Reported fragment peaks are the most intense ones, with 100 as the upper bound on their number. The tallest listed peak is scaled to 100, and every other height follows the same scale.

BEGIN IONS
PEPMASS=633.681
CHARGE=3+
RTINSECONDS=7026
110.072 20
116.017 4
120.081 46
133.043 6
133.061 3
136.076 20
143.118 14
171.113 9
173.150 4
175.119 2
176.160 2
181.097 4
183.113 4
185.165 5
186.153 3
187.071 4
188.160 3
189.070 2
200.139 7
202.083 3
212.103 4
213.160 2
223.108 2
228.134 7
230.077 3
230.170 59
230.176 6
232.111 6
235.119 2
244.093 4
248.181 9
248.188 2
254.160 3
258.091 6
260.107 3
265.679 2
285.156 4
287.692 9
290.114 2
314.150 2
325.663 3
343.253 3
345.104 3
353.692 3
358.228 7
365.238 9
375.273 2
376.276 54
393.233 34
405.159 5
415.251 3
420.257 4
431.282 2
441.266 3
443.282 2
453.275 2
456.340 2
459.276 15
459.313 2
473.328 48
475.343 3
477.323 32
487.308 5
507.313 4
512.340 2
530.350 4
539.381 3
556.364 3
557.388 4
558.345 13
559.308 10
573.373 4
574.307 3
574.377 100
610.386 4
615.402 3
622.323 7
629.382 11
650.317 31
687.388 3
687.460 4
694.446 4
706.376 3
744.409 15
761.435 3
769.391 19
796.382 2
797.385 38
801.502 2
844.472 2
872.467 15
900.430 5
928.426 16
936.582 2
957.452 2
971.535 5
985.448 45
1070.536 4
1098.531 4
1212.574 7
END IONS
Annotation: y1 376.28 | y2 477.32 | y3 574.38 | y3 2+ 287.69 | y4 687.46 | y5 801.50 | b1 393.23 | b3 650.32 | b4 797.39 | b5 928.43 | b6 985.45 | b7 1098.53 | b8 1212.57 | y2-H2O 459.31 | y3-H2O 556.36 | a1 365.24 | a3 622.32 | a4 769.39 | a5 900.43 | a6 957.45 | a7 1070.54 | internal GI-CO 143.12 | internal GI 171.11 | internal MG 189.07 | internal IN-CO 200.14 | internal IN 228.13 | internal PC(cam) 258.09 | internal GIN 285.16 | internal PC(cam)F 405.16 | immonium F 120.08 | immonium C(cam) 133.04 | immonium Y 136.08 | whole tag 230.17
Top candidate: (tmt)-YPC(cam)FMGINIPTK(tmt)
Assignment confidence: 0.99
Also possible: none found
Elemental formula: C82[13C]8H141N17[15N]2O21S2 | Explained intensity: 64% | Taxon: Homo sapiens | Observed mass: 1898.021 Da | Residues the ladder does not order: P2-C3

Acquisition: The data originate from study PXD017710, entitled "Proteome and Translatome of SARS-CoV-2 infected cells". Sampled organism(s): Homo sapiens. Human cells were infected with SARS-CoV-2 and their proteome and translatome were profiled at 2, 6, 10 and 24 hours after infection. Samples were multiplexed with TMT labelling, with a bridge channel of control sample, and the pooled multiplex was fractionated by high-pH reversed-phase chromatography. Experimental condition: run type: fraction series; material: cells; fraction: 8. Cleavage enzyme: trypsin. Which instrument and fragmentation? Q Exactive HF and HCD.